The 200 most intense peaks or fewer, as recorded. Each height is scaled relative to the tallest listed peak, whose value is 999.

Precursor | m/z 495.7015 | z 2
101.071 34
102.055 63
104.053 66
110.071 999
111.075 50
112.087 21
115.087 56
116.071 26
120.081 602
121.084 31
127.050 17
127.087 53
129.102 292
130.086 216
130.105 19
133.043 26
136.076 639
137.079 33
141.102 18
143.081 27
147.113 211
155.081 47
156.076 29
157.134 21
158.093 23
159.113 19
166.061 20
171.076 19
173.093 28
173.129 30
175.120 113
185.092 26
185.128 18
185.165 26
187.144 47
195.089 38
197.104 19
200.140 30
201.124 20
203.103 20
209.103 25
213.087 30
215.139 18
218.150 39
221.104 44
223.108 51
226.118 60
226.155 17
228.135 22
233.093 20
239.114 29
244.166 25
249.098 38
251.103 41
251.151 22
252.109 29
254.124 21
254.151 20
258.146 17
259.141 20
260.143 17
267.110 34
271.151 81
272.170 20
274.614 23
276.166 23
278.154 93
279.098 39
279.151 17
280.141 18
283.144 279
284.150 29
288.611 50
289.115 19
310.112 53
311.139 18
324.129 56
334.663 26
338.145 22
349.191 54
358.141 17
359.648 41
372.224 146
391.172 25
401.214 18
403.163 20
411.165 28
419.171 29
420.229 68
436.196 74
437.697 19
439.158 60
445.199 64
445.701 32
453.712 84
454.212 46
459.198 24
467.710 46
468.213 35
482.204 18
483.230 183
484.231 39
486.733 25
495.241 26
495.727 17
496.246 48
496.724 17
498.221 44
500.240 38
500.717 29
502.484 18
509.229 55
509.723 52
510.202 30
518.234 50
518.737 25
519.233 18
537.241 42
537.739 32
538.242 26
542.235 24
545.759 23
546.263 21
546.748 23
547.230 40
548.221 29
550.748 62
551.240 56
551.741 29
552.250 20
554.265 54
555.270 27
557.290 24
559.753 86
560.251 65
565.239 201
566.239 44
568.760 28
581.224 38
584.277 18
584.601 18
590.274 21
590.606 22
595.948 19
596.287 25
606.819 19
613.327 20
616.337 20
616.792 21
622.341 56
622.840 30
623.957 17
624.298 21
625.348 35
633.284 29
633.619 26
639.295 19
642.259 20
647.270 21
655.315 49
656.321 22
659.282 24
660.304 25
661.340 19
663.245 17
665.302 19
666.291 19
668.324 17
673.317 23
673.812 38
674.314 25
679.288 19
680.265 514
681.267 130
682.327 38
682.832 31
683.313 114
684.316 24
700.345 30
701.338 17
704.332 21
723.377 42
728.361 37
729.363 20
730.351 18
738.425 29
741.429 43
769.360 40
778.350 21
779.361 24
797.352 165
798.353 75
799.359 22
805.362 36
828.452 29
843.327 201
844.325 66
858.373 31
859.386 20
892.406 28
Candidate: FYDEC(cam)TR - firm
Precursor error: -2.9 ppm
Bond coverage: 6 of 6
Protein match: Piwi (DPMN_150059, A0A9D4J1P3)
Position in protein: 362-368
Stretches of unproven order: none
Labelled peaks: 102.055 [E immonium], 112.087 [R-NH3 immonium], 120.081 [F immonium], 121.084 [F immonium isotope], 133.043 [C(cam) immonium], 136.076 [Y immonium], 137.079 [Y immonium isotope], 158.093 [y1-NH3], 175.120 [y1], 259.141 [y2-NH3], 276.166 [y2], 283.144 [a2], 284.150 [a2 isotope], 311.139 [b2], 419.171 [y3-NH3], 436.196 [y3], 547.230 [y4-H2O], 565.239 [y4], 566.239 [y4 isotope], 663.245 [y5-NH3], 680.265 [y5], 681.267 [y5 isotope], 843.327 [y6], 844.325 [y6 isotope]

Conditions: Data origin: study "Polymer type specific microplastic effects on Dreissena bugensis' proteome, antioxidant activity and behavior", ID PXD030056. organism=Dreissena rostriformis bugensis. The sample: material: digestive gland. Cleaved with trypsin. Recorded on Q Exactive HF-X.